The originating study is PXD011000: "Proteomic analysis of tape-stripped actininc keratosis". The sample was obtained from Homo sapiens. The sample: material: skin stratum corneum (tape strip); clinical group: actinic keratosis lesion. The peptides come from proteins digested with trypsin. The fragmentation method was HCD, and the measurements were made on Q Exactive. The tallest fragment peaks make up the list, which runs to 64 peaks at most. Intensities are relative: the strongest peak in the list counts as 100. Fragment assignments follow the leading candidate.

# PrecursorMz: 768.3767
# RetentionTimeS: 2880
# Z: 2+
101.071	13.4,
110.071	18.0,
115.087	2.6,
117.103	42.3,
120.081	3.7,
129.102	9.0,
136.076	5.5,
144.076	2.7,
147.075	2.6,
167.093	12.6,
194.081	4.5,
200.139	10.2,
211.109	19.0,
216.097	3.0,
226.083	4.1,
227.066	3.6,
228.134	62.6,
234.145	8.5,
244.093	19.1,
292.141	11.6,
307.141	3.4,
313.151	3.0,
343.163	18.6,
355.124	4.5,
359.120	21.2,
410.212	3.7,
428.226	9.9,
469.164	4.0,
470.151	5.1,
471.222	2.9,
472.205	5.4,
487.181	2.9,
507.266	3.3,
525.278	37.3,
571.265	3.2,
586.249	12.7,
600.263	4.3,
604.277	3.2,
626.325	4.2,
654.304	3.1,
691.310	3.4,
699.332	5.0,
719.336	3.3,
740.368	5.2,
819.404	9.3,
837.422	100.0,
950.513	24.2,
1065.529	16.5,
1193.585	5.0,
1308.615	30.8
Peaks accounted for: Imm-Q (101.071); Imm-H (110.071); y_1-18 (129.102); a_2 (200.139); b_2-17 (211.109); int. NT (216.097); b_2 (228.134); y_2 (234.145); int. QD (244.093); int. PH(cam) (292.141); int. PNT (313.151); b_3 (343.163); int. DQD (359.120); y_3-18 (410.212); y_3 (428.226); b_4 (471.222); int. DQDL (472.205); int. QDQD (487.181); y_4-18 (507.266); y_4 (525.278); b_5 (586.249); y_5 (626.325); b_6 (699.332); y_6 (740.368); y_7-18 (819.404); y_7 (837.422); y_8 (950.513); y_9 (1065.529); y_10 (1193.585); y_11 (1308.615)
Peptide: VQDQDLPNTPH(cam)SK (probable, 90%)
Modified residues: carbamidomethylation on H11
Chemical formula: C64H102N20O24
Calculated mass: 1534.7376 Da
Precursor mass error: +0.8 ppm
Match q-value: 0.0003
From protein: Desmocollin-1 (DSC1, Q08554)
Species: Homo sapiens
Order not shown by the fragments: V1-Q2, S12-K13